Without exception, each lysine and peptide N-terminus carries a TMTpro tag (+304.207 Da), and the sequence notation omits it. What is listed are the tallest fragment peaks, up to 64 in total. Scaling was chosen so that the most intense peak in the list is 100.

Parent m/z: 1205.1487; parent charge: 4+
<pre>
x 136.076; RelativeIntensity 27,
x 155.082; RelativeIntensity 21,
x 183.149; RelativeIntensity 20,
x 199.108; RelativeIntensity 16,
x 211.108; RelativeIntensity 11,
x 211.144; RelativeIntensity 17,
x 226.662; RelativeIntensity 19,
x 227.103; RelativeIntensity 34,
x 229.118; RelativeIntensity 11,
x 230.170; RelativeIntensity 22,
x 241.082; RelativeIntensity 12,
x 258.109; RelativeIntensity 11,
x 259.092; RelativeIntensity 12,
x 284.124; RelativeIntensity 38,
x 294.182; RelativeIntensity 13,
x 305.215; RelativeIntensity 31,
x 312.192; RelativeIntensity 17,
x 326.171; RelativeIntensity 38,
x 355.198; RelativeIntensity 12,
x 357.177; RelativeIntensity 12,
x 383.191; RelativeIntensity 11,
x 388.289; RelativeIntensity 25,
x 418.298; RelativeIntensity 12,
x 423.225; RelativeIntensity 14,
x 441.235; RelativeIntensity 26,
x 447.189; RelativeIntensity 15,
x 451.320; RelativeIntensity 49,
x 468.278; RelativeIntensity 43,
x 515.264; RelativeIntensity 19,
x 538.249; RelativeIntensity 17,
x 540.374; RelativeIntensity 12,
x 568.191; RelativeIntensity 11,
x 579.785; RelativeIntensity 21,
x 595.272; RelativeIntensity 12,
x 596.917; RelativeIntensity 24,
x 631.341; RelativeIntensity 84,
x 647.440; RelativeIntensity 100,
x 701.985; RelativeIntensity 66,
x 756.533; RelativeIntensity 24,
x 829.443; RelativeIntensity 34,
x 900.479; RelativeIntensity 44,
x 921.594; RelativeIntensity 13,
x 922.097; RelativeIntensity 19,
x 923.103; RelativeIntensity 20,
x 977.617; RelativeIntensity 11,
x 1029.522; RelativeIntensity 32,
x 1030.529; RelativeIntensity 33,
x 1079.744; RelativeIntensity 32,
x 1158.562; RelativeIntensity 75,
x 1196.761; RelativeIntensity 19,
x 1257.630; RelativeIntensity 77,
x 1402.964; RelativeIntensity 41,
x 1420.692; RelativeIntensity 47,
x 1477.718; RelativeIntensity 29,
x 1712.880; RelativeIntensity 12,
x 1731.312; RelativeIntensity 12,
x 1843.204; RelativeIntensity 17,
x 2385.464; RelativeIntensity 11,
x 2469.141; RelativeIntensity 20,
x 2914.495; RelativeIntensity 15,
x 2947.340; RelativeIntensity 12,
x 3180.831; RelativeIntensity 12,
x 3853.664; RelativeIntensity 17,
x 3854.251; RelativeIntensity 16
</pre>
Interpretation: YYPTAEEVYGPEVETIVQEEDTQPLTEPIIKPVK
Confidence: good, 90%
Modifications: only the fixed ones
Explained intensity: 78%
Bond coverage: 15 of 33
Protein match: 116 kDa U5 small nuclear ribonucleoprotein component (EFTUD2, Q15029)
Observed mass: 4816.566 Da
Residues the ladder does not order: P3-T4, P11-Q23, P24-E27, P28-I29, P32-V33
Ion assignments: 136.076 (Y immonium); 155.082 (int. GP); 183.149 (int. PL-CO); 199.108 (int. PT); 211.108 (int. EV-H2O); 211.144 (int. PL); 227.103 (int. PE); 229.118 (int. EV); 241.082 (int. EE-H2O); 258.109 (int. QE); 259.092 (int. EE); 284.124 (int. GPE); 294.182 (int. PLT-H2O); 305.215 (intact tag); 312.192 (int. PLT); 326.171 (int. PEV); 357.177 (int. VQE); 383.191 (int. GPEV); 441.235 (int. PLTE); 447.189 (int. YGPE); 451.320 (y1+); 468.278 (b1+); 540.374 (y4++); 596.917 (y5++); 631.341 (b2+); 647.440 (y3+); 701.985 (y7++); 756.533 (int. PIIK); 829.443 (b4+); 900.479 (b5+); 922.097 (y11++); 977.617 (y12-NH3++); 1029.522 (b6+); 1030.529 (b6+ isotope); 1079.744 (y4+); 1158.562 (b7+); 1257.630 (b8+); 1402.964 (y7+); 1420.692 (b9+); 1477.718 (b10+); 1843.204 (y11+)

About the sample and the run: The material is from Homo sapiens. The sample: strain: LNCaP; material: nuclear lysate. Proteins were subjected to digestion with trypsin. MS instrument: Orbitrap Exploris 480 | fragmentation: HCD.